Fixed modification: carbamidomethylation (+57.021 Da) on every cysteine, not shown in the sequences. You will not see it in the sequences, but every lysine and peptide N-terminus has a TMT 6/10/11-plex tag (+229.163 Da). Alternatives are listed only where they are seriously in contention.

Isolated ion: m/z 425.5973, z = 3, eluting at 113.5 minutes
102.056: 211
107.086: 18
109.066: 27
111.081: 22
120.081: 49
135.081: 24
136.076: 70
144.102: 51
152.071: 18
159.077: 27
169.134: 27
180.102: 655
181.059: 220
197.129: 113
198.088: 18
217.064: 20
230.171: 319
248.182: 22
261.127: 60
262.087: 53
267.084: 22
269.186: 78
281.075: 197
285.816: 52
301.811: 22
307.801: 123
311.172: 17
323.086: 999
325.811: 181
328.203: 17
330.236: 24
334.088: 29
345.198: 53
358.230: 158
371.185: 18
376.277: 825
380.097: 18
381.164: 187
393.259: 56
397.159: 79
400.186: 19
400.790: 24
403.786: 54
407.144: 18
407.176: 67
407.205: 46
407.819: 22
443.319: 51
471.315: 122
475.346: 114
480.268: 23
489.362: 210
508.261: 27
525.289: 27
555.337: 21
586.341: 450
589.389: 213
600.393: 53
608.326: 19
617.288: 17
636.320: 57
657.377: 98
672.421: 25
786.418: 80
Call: GALDAELK (firm)
PTMs: only the fixed ones | Theoretical neutral mass: 1273.7647 Da | Bond coverage: 6 of 7 | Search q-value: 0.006
Peak labels: Imm-E (102.056); tag ion (230.171); a2 (330.236); b2 (358.230); y1 (376.277); a3 (443.319); b3 (471.315); y2 (489.362); b4 (586.341); y3-H2O (600.393); b5 (657.377); y4-NH3 (672.421); b6 (786.418)

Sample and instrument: Protein cleavage by trypsin. Data acquired on Q Exactive HF.